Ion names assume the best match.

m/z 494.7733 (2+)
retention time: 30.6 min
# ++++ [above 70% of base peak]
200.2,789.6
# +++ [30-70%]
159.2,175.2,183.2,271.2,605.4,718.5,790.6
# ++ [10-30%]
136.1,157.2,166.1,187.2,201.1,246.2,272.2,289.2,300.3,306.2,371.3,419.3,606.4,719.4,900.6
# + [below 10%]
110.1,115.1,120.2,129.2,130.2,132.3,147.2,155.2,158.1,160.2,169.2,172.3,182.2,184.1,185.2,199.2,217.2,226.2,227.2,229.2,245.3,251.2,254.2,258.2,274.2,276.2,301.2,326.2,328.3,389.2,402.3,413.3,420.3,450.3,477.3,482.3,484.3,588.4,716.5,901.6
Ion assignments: 175.2 (y1), 306.2 (y2), 419.3 (y3), 605.4 (y4), 718.5 (y5), 789.6 (y6), 200.2 (b2), 271.2 (b3), 157.2 (y1-H2O), 289.2 (y2-NH3), 402.3 (y3-NH3), 588.4 (y4-NH3), 900.6 (y7-NH3), 182.2 (b2-H2O), 183.2 (b2-NH3), 254.2 (b3-NH3), 172.3 (a2), 159.2 (immonium W), 420.3 (y3 13C), 606.4 (y4 13C), 719.4 (y5 13C), 790.6 (y6 13C), 901.6 (y7-NH3 13C)
Best match: AQAIWIMR
ID confidence: very high, 99%
Elemental formula: C45H73N13O10S; Monoisotopic mass: 987.5324 Da; Mass error: -0.4 ppm; Share of listed intensity explained: 69%; Cleavages seen: 6 of 7; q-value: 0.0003; Protein: Larval-specific very high density lipoprotein precursor (726182, A0A7M6UWP8); Precursor neutral mass: 987.532 Da; Residues the ladder does not order: A1-Q2

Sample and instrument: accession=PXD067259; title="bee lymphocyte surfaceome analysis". The sample was obtained from Apis mellifera. Sample conditions: material: hemocytes; extract: cell-surface tryptic shaving peptides. The protease here was trypsin. Instrument: Orbitrap Exploris 240, HCD. Fragment m/z values are accurate only to about 0.5.